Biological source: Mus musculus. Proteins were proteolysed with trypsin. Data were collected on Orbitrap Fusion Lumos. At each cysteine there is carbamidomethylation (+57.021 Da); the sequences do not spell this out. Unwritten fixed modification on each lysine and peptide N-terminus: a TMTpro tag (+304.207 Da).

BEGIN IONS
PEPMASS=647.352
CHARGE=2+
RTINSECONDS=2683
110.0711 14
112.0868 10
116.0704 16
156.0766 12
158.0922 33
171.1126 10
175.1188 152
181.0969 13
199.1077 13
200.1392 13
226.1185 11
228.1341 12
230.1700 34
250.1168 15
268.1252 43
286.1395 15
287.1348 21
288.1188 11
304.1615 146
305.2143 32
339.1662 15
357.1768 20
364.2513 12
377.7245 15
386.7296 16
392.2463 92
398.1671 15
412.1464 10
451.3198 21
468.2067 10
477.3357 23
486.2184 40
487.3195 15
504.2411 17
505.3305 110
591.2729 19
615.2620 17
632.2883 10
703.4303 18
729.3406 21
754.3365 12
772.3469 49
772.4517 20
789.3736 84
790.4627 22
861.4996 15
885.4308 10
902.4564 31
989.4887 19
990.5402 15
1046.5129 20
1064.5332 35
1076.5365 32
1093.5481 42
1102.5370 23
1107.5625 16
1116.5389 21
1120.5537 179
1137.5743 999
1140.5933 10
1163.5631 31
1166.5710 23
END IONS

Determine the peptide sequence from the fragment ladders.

The neutral mass calculated from the precursor m/z 647.352 and charge 2+ is 1292.689 Da.

y ladder (C-terminus first), start = water + proton (19.018):
y1 175.1188: +156.1010 = R
y2 304.1615: +129.0427 = E
y4 504.2411: +200.0796 = perhaps A + E (order unknown)
y5 591.2729: +87.0318 = S
y7 789.3736: +198.1007 = perhaps P + T (order unknown)
y8 902.4564: +113.0828 = L/I
Subtracting the last y ion from MH+: 391.24 = S with the terminal +304.21

b ions: N-terminus first, starting mass one proton (1.007):
b1 392.2463: +391.2390 = S with the terminal +304.21
b2 505.3305: +113.0842 = L/I
b4 703.4303: +198.0998 = perhaps P + T (order unknown)
b5 790.4627: +87.0324 = S
b6 861.4996: +71.0369 = A
b7 990.5402: +129.0406 = E
Interval from the last b ion to the full peptide (MH+ less H2O): 285.15 = perhaps E + R, or V + W (order unknown)

The steps fix SL{198.0998}SAEER, where a mass stands for residues that they leave open. Each L may be isoleucine.

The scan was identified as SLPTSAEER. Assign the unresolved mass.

PT weighs 198.100, for the gap of 198.0998.
Its calculated mass is 1292.690 Da, and the precursor gives 1292.689.

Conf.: 0.99
Fragment ions: 175.12 -> y1; 304.16 -> y2; 504.24 -> y4; 591.27 -> y5; 789.37 -> y7; 902.46 -> y8; 392.25 -> b1; 505.33 -> b2; 703.43 -> b4; 790.46 -> b5; 861.50 -> b6; 990.54 -> b7; 158.09 -> y1-NH3; 287.13 -> y2-NH3; 772.35 -> y7-NH3; 885.43 -> y8-NH3; 487.32 -> b2-H2O; 772.45 -> b5-H2O; 364.25 -> a1; 477.34 -> a2; 286.14 -> int. PTS; 288.12 -> int. SAE; 357.18 -> int. PTSA; 486.22 -> int. PTSAE; 615.26 -> int. PTSAEE; 112.09 -> imm R-NH3; 305.21 -> intact tag